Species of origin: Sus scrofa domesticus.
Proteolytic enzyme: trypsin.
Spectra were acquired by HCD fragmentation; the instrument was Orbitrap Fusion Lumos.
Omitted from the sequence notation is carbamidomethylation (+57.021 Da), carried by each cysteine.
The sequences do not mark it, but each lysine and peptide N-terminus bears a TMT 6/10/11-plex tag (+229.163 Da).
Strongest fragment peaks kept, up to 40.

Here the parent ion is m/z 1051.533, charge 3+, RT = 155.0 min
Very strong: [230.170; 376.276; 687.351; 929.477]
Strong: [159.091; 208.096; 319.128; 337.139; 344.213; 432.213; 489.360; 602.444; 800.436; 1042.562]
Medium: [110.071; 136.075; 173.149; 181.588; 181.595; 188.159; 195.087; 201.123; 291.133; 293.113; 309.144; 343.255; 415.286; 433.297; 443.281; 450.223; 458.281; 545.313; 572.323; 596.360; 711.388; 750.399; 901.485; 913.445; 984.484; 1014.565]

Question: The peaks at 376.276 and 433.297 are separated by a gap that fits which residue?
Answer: The distance between the peaks is 57.021, which fits the residue mass of glycine (G), 57.021.

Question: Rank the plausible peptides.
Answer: NVEDIELWLYEVEGHLASDDYGK (99%)

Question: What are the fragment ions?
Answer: {"y1+": 376.276, "y2+": 433.297, "y3+": 596.360, "y4+": 711.388, "y6+": 913.445, "y7+": 984.484, "b1+": 344.213, "b2+": 443.281, "b3+": 572.323, "b4+": 687.351, "b5+": 800.436, "b6+": 929.477, "b7+": 1042.562, "a2+": 415.286, "a6+": 901.485, "a7+": 1014.565, "internal GH": 195.087, "internal YE": 293.113, "imm. H": 110.071, "imm. Y": 136.075, "imm. W": 159.091, "intact tag": 230.170}

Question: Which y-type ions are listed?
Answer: y1, y2, y3, y4, y6 and y7.